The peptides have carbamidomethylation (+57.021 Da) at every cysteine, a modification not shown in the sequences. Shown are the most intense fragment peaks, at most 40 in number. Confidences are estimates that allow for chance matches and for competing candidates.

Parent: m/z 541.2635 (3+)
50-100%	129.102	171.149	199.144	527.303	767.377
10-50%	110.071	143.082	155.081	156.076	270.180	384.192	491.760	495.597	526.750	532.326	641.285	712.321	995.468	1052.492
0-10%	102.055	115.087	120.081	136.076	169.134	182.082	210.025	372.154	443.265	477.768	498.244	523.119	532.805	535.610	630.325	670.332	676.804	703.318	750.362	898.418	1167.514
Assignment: VVAANDGPMPQTREH
Probability correct: 99%
Modifications: none
Monoisotopic mass: 1620.7678 Da
Intensity explained: 64%
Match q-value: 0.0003
Protein match: Elongation factor Tu, mitochondrial (TUFM, P49411)
Species: Homo sapiens
Neutral mass: 1620.769 Da
Specificity: one end was not made by the enzyme
Order not fixed by the main ion series: Q11-E14
Explained peaks: 102.055 imm. E; 110.071 imm. H; 115.087 internal AA-CO; 143.082 internal AA; 155.081 internal GP; 156.076 y1; 171.149 a2; 199.144 b2; 270.180 b3; 384.192 y6++; 498.244 y8++; 526.750 y9++; 641.285 y11++; 670.332 y5; 676.804 y12++; 703.318 y13-H2O++; 712.321 y13++; 767.377 y6; 898.418 y7; 995.468 y8; 1052.492 y9; 1167.514 y10

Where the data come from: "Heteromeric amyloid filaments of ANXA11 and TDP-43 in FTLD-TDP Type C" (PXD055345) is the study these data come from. Sample from Homo sapiens. Sample conditions: material: prefrontal cortex, sarkosyl-insoluble filament extract; clinical group: FTLD-TDP type C; extract: sarkosyl-insoluble, chymotrypsin digest; fraction: 3. The proteins had been digested by chymotrypsin. Note that the data were acquired on Q Exactive Plus with HCD fragmentation.